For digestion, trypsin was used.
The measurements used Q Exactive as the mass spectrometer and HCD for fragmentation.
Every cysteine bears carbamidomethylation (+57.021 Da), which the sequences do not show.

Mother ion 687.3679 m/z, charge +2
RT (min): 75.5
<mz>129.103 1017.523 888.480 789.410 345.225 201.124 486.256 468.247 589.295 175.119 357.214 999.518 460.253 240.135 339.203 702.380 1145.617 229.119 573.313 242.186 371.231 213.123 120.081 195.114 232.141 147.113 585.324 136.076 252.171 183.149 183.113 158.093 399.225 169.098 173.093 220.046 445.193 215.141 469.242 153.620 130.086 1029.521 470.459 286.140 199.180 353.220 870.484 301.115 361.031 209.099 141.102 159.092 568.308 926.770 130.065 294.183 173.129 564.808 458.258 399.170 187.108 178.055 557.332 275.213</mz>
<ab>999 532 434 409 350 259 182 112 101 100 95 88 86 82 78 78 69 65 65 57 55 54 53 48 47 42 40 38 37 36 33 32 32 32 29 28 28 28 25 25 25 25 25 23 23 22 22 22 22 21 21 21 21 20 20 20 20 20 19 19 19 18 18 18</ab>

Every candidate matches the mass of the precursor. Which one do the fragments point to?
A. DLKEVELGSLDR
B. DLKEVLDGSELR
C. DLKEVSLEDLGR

The answer is C.

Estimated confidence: almost certain, 99%
Assigned peaks:
y1-NH3: 158.093
internal-VS-H2O: 169.098
y1: 175.119
internal-VS: 187.108
a2: 201.124
b2: 229.119
y2: 232.141
internal-LK: 242.186
internal-DLG: 286.140
b3-H2O: 339.203
y3: 345.225
internal-LKE-H2O: 353.220
b3: 357.214
internal-LKE: 371.231
internal-SLED: 445.193
a4: 458.258
y4: 460.253
b4-H2O: 468.247
b4: 486.256
a5: 557.332
y10²⁺: 573.313
b5: 585.324
y5: 589.295
y6: 702.380
y7: 789.410
y8: 888.480
y9-H2O: 999.518
y9: 1017.523
b9: 1029.521
y10: 1145.617